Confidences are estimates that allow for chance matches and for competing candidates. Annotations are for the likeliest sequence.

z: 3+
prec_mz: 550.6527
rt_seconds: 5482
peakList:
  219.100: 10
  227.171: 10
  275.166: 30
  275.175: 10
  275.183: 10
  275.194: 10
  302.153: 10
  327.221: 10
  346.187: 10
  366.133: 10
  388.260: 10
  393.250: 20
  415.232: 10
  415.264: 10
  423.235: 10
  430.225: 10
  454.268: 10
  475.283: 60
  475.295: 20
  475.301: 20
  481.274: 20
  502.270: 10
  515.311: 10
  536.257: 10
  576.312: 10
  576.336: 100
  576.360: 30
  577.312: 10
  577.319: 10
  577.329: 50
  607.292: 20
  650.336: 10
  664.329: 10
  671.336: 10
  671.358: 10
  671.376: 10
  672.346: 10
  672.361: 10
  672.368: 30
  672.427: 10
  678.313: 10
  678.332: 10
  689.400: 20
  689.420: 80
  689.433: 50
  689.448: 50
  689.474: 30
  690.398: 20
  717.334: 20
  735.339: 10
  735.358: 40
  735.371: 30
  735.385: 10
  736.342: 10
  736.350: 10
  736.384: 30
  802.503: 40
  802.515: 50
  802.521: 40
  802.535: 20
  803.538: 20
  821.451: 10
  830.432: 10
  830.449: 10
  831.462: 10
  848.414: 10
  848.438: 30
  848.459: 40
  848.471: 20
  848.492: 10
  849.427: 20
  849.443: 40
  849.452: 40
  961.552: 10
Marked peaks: 576.336 [y6] | 689.420 [y7] | 475.283 [y5] | 735.358 [b8] | 802.503 [y8] | 848.438 [b9] | 393.250 [y8-NH3++] | 607.292 [b6] | 717.334 [b8-H2O] | 275.175 [y3] | 302.153 [b3-CH4SO] | 388.260 [y4] | 536.257 [b5] | 650.336 [a7] | 671.358 [b8-CH4SO] | 678.332 [b7] | 830.432 [b9-H2O]
Match: FAM(+15.99)LGAAGIILTSIGAK
Reliability: 99%
Not ruled out: none close
Mods: oxidation on M3 | Monoisotopic mass: 1648.9222 Da | Mass error: +8.5 ppm | Bonds covered: 10 of 16 | Observed mass: 1648.936 Da | Residues whose order the peaks leave open: F1-G5, G15-K17

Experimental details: Source organism: Chlamydomonas reinhardtii. enzyme=trypsin. Measured on TripleTOF 5600.